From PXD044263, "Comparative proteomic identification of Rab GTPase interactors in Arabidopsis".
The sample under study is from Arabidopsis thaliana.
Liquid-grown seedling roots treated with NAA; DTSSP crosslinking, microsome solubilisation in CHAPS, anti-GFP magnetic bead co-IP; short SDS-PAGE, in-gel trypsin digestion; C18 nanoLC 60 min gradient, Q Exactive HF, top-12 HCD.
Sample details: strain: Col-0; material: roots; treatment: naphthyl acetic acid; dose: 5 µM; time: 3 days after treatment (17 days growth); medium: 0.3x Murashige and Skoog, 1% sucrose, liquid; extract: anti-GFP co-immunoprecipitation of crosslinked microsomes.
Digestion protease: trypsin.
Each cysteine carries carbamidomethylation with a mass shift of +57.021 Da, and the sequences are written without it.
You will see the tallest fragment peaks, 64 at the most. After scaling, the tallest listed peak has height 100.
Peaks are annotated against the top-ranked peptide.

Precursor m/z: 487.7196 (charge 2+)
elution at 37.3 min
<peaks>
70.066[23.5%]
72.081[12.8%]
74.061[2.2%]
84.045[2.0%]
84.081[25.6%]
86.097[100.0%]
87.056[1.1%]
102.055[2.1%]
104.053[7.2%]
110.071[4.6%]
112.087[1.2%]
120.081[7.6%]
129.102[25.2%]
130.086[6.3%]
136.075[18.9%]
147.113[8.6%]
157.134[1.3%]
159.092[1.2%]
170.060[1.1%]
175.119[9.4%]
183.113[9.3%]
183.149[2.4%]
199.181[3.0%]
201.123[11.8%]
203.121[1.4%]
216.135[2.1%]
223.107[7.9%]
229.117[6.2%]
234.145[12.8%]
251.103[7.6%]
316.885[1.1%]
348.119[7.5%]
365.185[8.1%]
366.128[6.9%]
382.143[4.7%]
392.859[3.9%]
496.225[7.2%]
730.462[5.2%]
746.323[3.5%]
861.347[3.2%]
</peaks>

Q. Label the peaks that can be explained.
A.
147.113 y1
234.145 y2
365.185 y3
496.225 y4
746.323 y6
861.347 y7
229.117 b2
129.102 y1-H2O
130.086 y1-NH3
216.135 y2-H2O
201.123 a2
223.107 internal-SY-CO
251.103 internal-SY
348.119 internal-DSY-H2O
366.128 internal-DSY
382.143 internal-SYM
84.081 Imm-K-NH3
86.097 Imm-L/I
104.053 Imm-M
136.075 Imm-Y

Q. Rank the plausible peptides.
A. LDSYMMSK (prob. 0.99)